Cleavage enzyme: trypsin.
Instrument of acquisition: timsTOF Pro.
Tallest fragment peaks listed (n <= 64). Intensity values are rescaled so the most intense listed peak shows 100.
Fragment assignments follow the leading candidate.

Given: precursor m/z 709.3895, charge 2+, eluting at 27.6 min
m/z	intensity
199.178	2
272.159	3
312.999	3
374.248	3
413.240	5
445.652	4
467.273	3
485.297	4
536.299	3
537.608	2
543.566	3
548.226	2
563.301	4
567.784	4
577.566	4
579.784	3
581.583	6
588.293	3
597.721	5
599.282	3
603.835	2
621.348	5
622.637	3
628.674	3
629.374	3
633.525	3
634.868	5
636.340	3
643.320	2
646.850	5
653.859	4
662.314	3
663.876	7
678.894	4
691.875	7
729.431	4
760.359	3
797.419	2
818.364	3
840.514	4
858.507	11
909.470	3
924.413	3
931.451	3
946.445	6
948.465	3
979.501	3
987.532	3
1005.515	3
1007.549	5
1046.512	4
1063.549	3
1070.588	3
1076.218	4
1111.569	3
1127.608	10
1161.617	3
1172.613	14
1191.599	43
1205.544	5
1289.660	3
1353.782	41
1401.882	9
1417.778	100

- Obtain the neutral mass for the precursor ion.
  1416.764 Da, found by subtracting 1.00728 from the m/z and multiplying the difference by 2.

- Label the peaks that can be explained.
  y8+ at 858.51, y11+ +GEM[Oxidation] at 1191.60, b4+ at 413.24, b9+ at 931.45, b11+ +IQ at 1172.61, b12++ +V at 636.34, y8-H2O+ at 840.51, y9-H2O+ at 987.53, y10-CH4SO+ at 1070.59, y11-CH4SO+ at 1127.61, b6-H2O+ at 643.32, a2+ at 199.18, prec+ at 1417.78

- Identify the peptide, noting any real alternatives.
  LIGEM[Oxidation]TGGRIQVK (near certain)

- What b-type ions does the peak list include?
  b4, b9, b11 and b12.

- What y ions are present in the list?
  y8 and y11.